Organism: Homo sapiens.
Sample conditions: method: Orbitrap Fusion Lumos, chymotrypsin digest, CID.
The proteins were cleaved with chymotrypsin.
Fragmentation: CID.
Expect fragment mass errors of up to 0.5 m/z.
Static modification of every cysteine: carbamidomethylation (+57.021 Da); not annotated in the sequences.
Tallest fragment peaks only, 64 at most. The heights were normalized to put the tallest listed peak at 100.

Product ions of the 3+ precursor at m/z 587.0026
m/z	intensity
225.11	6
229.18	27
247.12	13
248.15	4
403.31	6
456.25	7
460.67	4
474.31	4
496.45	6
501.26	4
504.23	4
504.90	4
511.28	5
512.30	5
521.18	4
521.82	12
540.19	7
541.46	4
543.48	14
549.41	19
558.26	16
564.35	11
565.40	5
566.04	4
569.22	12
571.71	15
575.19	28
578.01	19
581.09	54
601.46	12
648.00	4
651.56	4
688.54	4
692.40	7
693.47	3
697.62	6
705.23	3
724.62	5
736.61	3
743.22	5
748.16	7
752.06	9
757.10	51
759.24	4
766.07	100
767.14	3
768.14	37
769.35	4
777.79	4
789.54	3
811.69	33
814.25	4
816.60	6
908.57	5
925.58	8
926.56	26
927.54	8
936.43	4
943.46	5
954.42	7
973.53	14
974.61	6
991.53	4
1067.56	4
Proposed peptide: HSSFVPLGELKVVHPL [near certain, 99%]
Monoisotopic mass: 1757.9828 Da
Precursor error: +1.8 ppm
Bond coverage: 11 of 15
Species: Homo sapiens
Observed mass: 1757.986 Da
Annotation:
229.18,y2
564.35,y5
692.40,y6
991.53,y9
496.45,y9^2+
601.46,y11^2+
724.62,y13^2+
768.14,y14^2+
811.69,y15^2+
225.11,b2
558.26,b5
954.42,b9
1067.56,b10
648.00,b12^2+
766.07,b14^2+
543.48,b15^3+
973.53,y9-18
540.19,b5-18
936.43,b9-18
757.10,b14-18^2+
581.09,parent-18^3+
565.40,y5 iso1
693.47,y6 iso1
974.61,y9-18 iso1